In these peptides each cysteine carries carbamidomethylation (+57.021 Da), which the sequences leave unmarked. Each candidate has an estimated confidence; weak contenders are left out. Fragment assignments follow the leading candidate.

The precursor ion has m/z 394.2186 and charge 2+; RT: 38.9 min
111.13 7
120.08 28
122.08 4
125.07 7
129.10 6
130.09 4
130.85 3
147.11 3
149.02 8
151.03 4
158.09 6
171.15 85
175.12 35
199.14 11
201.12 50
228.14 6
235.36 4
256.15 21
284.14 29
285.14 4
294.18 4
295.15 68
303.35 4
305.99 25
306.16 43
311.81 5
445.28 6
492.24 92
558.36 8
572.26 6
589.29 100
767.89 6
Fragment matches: [(175.12, "y1"), (306.16, "y2"), (492.24, "y3"), (589.29, "y4"), (295.15, "y4²⁺"), (199.14, "b2"), (158.09, "y1-NH3"), (572.26, "y4-NH3"), (171.15, "a2"), (256.15, "PW-CO internal"), (284.14, "PW internal")]
Peptide matches:
1. VVPWMR [0.95]
Monoisotopic mass: 786.4211 Da | Precursor mass error: +2.0 ppm | Backbone bonds with an ion: 4 of 5 | Protein: RNA polymerase II-associated factor 1 homolog (PAF1, Q8N7H5) | Observed mass: 786.423 Da | Residues whose order the peaks leave open: none

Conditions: Sampled organism(s): Homo sapiens. Digestion of the proteins employed trypsin. For these spectra the fragmentation method was HCD.